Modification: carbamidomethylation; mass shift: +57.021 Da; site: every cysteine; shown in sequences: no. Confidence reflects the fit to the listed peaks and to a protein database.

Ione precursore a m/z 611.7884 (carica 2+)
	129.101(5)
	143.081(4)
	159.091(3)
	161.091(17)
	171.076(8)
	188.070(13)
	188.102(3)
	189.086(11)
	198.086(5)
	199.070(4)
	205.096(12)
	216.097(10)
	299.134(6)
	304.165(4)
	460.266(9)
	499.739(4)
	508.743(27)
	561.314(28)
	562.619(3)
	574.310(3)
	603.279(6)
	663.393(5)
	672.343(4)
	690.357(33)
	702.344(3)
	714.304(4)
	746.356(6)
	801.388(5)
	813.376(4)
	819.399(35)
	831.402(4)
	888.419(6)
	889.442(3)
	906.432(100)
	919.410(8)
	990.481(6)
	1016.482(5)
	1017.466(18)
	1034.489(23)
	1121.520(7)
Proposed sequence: TSQSEETRVW
Match probability: 0.99
Calculated mass: 1221.5626 Da | Explained intensity: 85% | Bonds covered: 9 of 9 | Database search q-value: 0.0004
Peaks accounted for: 205.096 y1 | 304.165 y2 | 460.266 y3 | 561.314 y4 | 690.357 y5 | 819.399 y6 | 906.432 y7 | 1034.489 y8 | 1121.520 y9 | 189.086 b2 | 919.410 b8 | 672.343 y5-H2O | 801.388 y6-H2O | 888.419 y7-H2O | 1016.482 y8-H2O | 1017.466 y8-NH3 | 508.743 y8-H2O²⁺ | 171.076 b2-H2O | 299.134 b3-H2O | 161.091 a2 | 603.279 precursor-NH3²⁺ | 188.102 int. SQ-CO | 198.086 int. SQ-H2O | 216.097 int. SQ | 159.091 W immonium

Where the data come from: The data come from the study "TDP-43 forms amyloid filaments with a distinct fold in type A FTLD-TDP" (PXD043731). Sample from Homo sapiens. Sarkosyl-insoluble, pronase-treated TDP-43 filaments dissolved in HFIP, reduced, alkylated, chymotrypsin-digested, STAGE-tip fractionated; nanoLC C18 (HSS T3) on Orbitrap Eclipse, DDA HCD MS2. Cleavage enzyme: chymotrypsin. The mass spectrometer used was Orbitrap Eclipse, with HCD as the fragmentation method.